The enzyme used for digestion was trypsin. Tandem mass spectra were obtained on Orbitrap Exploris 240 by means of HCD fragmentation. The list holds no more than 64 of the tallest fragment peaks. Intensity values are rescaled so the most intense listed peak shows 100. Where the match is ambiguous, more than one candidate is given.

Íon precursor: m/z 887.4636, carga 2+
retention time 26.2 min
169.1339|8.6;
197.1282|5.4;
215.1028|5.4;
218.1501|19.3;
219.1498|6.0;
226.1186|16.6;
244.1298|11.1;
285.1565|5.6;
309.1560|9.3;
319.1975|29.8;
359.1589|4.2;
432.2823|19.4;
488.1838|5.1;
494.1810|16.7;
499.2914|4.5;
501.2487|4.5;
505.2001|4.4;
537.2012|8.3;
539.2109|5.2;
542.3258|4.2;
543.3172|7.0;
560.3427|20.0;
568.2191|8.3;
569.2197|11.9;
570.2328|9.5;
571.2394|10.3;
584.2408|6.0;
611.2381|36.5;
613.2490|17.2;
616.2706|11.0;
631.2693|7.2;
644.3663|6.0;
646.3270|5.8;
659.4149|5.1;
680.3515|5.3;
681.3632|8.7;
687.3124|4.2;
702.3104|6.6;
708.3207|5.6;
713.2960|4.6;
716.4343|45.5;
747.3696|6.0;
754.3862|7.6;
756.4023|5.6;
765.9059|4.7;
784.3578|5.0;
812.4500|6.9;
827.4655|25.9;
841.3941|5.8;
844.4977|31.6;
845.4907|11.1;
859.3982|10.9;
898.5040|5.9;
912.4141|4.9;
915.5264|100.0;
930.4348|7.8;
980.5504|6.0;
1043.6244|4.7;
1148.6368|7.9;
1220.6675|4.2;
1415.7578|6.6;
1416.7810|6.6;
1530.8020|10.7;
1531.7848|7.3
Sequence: GSVDN[Ammonia-loss]GAFKAQGVQLTAK
Conf.: likely
Fragment matches: 915.53: y9+, 716.43: y7+, 844.50: y8+, 319.20: y3+, 827.47: y8-NH3+, 560.34: y5+, 432.28: y4+, 218.15: y2+, 226.12: b3-H2O+, 244.13: b3+, 859.40: b9+, 1530.80: y15+, 930.43: b10+, 543.32: y5-NH3+, 1415.76: y14+, 584.24: b7+, 898.50: y9-NH3+, 841.39: b9-H2O+, 285.16: QGV internal, 215.10: VD internal, 659.41: y6+, 912.41: b10-H2O+, 1043.62: y10+, 765.91: y15++, 713.30: b8-H2O+, 359.16: b4+, 542.33: y5-H2O+